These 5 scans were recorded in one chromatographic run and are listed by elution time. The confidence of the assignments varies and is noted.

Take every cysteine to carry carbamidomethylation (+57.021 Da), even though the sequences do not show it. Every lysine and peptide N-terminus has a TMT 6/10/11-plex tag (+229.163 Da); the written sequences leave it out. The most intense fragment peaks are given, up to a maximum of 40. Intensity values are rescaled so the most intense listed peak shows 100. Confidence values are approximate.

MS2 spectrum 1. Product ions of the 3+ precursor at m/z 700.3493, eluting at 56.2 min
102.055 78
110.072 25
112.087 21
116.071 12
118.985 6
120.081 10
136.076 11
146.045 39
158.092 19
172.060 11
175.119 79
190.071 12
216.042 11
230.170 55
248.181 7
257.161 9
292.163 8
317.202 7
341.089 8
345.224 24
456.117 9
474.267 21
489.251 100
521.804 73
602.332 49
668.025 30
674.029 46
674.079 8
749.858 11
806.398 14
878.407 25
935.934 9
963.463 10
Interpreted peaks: y1 +R 175.119; y3 +AV 345.224; y4 +E 474.267; y9(2+) 521.804; b1 +S 317.202; b3 +GD 489.251; b4 +L 602.332; y1-NH3 158.092; y2-NH3 257.161; int PY[Phospho] 341.089; int PY[Phospho]D 456.117; imm E 102.055; imm R-NH3 112.087; imm Y 136.076; imm Y(ph) 216.042; cleaved tag 230.170
Ranked matches:
1. SGDLPY[Phospho]DGRLLEEAVR [high]
Elemental formula: C85[13C]4H145N23[15N]O32P; Calculated monoisotopic mass: 2098.0299 Da

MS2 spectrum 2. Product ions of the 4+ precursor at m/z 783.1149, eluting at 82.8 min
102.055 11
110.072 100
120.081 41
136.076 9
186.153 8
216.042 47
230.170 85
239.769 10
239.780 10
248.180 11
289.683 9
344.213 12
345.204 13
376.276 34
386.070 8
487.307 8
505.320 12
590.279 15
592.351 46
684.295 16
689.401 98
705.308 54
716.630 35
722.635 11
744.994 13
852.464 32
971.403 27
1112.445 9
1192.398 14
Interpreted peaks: y1 +K 376.276; y2 +E 505.320; y3 +S 592.351; y4 +P 689.401; y4(2+) 345.204; y5 +Y 852.464; b1 +N 344.213; b3 +MD 590.279; b4 +D 705.308; b7 +Y[Phospho]ED 1192.398; y2-H2O 487.307; imm E 102.055; imm H 110.072; imm F 120.081; imm Y 136.076; imm Y(ph) 216.042; cleaved tag 230.170
Ranked matches:
1. NMDDY[Phospho]EDFDEKHSIYPSEK [moderate]
2. NMDDYEDFDEKHS[Phospho]IYPSEK [very low]
Same sequence; the site is what is uncertain.

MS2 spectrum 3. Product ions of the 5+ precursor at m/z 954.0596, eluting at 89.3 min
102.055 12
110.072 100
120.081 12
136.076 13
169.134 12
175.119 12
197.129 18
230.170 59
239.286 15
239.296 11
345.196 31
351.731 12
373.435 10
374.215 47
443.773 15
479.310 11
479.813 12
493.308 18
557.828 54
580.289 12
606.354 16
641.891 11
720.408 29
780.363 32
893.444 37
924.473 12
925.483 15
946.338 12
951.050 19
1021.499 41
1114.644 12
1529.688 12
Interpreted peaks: y1 +R 175.119; y3 +QA 374.215; y7 780.363; y8 +L 893.444; y9 +Q 1021.499; b1 +D 345.196; b2(2+) +K 351.731; b4(2+) +PS 443.773; b5(2+) +V 493.308; b6 +E 1114.644; b6(2+) 557.828; b7(2+) +P 606.354; b9(2+) +VE 720.408; int PV-CO 169.134; int PV 197.129; imm E 102.055; imm H 110.072; imm F 120.081; imm Y 136.076; cleaved tag 230.170
Ranked matches:
1. DKPSVEPVEEYDY[Phospho]EDLKESSNSVSNHQLSGFDQAR [low]
2. DKPSVEPVEEY[Phospho]DYEDLKESSNSVSNHQLSGFDQAR [very low]
3. DKPSVEPVEEYDYEDLKESSNSVS[Phospho]NHQLSGFDQAR [very low]
Same sequence; the site is what is uncertain.

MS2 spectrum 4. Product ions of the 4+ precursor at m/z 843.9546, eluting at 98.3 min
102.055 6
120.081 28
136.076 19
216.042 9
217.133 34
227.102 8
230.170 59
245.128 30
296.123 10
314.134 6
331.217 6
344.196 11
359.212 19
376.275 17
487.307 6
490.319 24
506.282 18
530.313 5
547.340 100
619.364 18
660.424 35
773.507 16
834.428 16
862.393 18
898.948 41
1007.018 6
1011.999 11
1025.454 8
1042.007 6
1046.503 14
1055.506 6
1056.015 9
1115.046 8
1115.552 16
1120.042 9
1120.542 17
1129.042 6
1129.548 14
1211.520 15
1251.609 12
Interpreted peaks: y1 +K 376.275; y2 +N 490.319; y3 +G 547.340; y4 +L 660.424; y5 +I 773.507; b1 +E 359.212; b2 +F 506.282; b3 +I 619.364; b4 +Y[Phospho] 862.393; b5 +Y 1025.454; b7 +AD 1211.520; b9(2+) +VK 834.428; b10(2+) +E 898.948; b12(2+) +PE 1011.999; b13(2+) +S 1055.506; b14(2+) +F 1129.042; y3-NH3 530.313; b13-H2O(2+) 1046.503; b14-H2O(2+) 1120.042; b14-NH3(2+) 1120.542; a1 331.217; int FP-CO 217.133; int EP 227.102; int FP 245.128; int PES-H2O 296.123; int PES 314.134; int PFV 344.196; int KE 487.307; imm E 102.055; imm F 120.081; imm Y 136.076; imm Y(ph) 216.042; cleaved tag 230.170; b13(2+) isotope 1056.015; b14(2+) isotope 1129.548
Ranked matches:
1. EFIY[Phospho]YADVKEPESFPFVILGNK [high]
Elemental formula: C150[13C]12H242N28[15N]3O44P; Calculated monoisotopic mass: 3371.7703 Da

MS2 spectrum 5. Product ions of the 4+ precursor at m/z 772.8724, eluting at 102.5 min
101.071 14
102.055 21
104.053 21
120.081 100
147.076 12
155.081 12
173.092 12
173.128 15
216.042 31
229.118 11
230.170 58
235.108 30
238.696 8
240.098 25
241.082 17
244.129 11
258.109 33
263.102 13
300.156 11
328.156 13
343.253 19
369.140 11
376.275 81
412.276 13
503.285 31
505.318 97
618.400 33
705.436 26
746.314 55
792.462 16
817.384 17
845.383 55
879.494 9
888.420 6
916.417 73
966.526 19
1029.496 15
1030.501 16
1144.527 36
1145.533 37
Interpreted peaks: y1 +K 376.275; y2 +E 505.318; y3 +L 618.400; y4 +S 705.436; y5 +S 792.462; y6 +S 879.494; y7 +S 966.526; b1 +L 343.253; b2 +C 503.285; b3 +Y[Phospho] 746.314; b4 +V 845.383; b5 +A 916.417; b6 +L 1029.496; b7 +D 1144.527; a4 817.384; a5 888.420; int AT-H2O 155.081; int AT 173.092; int LD 229.118; int DF-CO 235.108; int EQ-H2O 240.098; int ATA 244.129; int EQ 258.109; int DF 263.102; int ALD 300.156; imm Q 101.071; imm E 102.055; imm M 104.053; imm F 120.081; imm Y(ph) 216.042; cleaved tag 230.170; b6 isotope 1030.501; b7 isotope 1145.533
Ranked matches:
1. LCY[Phospho]VALDFEQEMATAASSSSLEK [very high]
Elemental formula: C125[13C]8H213N28[15N]2O47PS2; Calculated monoisotopic mass: 3087.4588 Da

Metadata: The biological material was derived from Homo sapiens. The study examines tyrosine kinase signaling networks downstream of HER2 inhibition in HER2-positive breast cancer cells, using a HER2-targeting DARPin, to look for a common adaptive response program. Phosphotyrosine peptides were enriched and quantified label-free by LC-MS. Recorded for this sample: material: epithelial cells; health: HER2-positive breast cancer; extract: phosphotyrosine immunoprecipitation and IMAC phosphopeptide enrichment. Peptides were produced with trypsin as the protease. Run on Q Exactive, fragmented with HCD.